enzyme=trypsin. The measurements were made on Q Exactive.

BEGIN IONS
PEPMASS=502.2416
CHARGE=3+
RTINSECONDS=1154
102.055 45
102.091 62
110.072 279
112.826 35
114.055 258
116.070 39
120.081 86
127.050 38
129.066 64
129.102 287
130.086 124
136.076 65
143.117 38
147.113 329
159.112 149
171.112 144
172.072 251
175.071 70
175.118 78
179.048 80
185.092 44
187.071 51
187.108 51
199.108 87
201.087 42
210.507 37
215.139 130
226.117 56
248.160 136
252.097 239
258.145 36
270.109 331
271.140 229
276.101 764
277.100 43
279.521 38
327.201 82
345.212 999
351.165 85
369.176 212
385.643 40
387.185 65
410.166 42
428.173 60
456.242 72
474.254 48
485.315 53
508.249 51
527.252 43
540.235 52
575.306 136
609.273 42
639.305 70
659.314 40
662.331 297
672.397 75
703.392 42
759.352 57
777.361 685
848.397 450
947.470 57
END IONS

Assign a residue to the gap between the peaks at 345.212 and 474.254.
The distance between the peaks is 129.042, which fits the residue mass of glutamate (E), 129.043.

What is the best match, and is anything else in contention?
[Acetyl]-ASSVGNVADSTEPTK (99%)

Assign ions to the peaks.
y3 (345.212), y7 (777.361), y8 (848.397), b3-H2O (270.109), y1 (147.113), y6 (662.331), y1-H2O (129.102), b1 (114.055), int GN (172.072), int VGN (271.140), b4-H2O (369.176), int SV-CO (159.112), int VA (171.112), y2 (248.160), y5 (575.306), y1-NH3 (130.086), int PT (199.108), y3-H2O (327.201), y4-H2O (456.242), int SS (175.071), b7-H2O (639.305), b4 (387.185), y9 (947.470), y7-H2O (759.352), b6-H2O (540.235), int AD (187.071), int SV (187.108), y4 (474.254), immonium E (102.055), b2 (201.087), y2-NH3^2 (116.070), int VA-CO (143.117)

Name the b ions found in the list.
b1, b2 and b4.

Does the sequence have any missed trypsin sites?
Count: 0.

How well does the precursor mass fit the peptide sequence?
From the calculated m/z, 502.2424, an error of -1.5 ppm follows.